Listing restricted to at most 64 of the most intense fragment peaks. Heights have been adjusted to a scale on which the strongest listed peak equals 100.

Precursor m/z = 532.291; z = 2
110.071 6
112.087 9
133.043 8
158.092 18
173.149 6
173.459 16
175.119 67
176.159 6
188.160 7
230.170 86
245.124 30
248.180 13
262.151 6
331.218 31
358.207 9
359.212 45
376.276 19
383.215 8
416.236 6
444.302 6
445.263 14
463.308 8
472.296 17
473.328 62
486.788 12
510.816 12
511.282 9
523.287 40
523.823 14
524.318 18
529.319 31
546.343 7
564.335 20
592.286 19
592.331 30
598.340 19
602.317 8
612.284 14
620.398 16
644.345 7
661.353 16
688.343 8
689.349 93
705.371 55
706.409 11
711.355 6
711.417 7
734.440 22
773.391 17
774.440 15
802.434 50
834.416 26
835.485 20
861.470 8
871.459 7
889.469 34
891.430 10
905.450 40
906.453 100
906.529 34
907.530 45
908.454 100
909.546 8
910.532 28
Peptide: [TMT6plex]-ELGC[Carbamidomethyl]LSR
Posterior probability: 99%
Monoisotopic mass: 1062.5695 Da
Bonds covered: 6 of 6
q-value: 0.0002
From protein: Sorting and assembly machinery component 50 homolog (SAMM50, Q9Y512)
Protein's organism: Homo sapiens
Residues the ladder does not order: none
Annotated peaks:
| m/z | ion |
|---|---|
| 689.349 | b4 |
| 230.170 | whole tag |
| 175.119 | y1 |
| 705.371 | y6 |
| 802.434 | b5 |
| 359.212 | b1 |
| 523.287 | precursor-H2O++ |
| 889.469 | b6 |
| 331.218 | a1 |
| 529.319 | b3 |
| 245.124 | y2-NH3 |
| 592.286 | y5 |
| 158.092 | y1-NH3 |
| 472.296 | b2 |
| 661.353 | a4 |
| 774.440 | a5 |
| 112.087 | R-NH3 immonium |
| 358.207 | y3-NH3 |
| 861.470 | a6 |
| 133.043 | C(cam) immonium |
| 688.343 | y6-NH3 |
| 871.459 | b6-H2O |
| 262.151 | y2 |
| 444.302 | a2 |

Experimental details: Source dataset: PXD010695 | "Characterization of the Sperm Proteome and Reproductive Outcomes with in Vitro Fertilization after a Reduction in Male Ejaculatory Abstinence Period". Species: Homo sapiens. enzyme=trypsin. The spectra come from Orbitrap Fusion, and fragmentation was by HCD.